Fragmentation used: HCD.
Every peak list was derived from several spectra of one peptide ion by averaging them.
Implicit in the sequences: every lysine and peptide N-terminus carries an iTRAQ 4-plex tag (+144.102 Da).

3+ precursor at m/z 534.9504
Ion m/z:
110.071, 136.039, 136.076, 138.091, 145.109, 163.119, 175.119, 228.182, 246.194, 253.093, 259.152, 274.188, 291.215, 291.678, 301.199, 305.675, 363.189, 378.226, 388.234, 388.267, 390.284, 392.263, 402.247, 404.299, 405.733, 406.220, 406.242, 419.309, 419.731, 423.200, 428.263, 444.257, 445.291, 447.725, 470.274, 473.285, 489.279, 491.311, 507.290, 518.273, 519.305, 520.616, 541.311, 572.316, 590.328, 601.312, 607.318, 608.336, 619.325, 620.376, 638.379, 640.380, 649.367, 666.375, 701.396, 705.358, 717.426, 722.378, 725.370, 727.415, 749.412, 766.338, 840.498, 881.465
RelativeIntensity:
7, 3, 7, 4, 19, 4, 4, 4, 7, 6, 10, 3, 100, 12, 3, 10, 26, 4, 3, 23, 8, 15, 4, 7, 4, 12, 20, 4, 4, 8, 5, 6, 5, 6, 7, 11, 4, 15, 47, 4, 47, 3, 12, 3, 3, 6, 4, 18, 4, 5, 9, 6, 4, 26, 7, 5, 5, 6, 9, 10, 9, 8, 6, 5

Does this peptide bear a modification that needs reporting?
No, none.

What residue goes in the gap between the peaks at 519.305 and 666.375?
The step is 147.070; phenylalanine (F) has residue mass 147.068 and matches it.

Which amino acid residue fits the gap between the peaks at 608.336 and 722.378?
The gap is 114.042, which matches asparagine (N), residue mass 114.043.

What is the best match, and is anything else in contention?
1) NFLFTNNTTDK (high, 99%)

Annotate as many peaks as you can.
291.215 [y1], 519.305 [b3], 507.290 [y3], 666.375 [b4], 406.242 [y2], 145.109 [whole tag], 608.336 [y4], 491.311 [a3], 406.220 [b2], 259.152 [b1], 638.379 [a4], 749.412 [b5-18], 722.378 [y5], 881.465 [b6], 705.358 [y5-17], 489.279 [y3-18], 378.226 [a2], 388.234 [y2-18], 274.188 [y1-17], 590.328 [y4-18]

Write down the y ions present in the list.
y1, y2, y3, y4 and y5.

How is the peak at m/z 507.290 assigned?
The peak at m/z 507.290 is the ion y3, which here means the last 3 residues (TDK), charge 1+.

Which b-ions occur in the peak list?
b1, b2, b3, b4 and b6.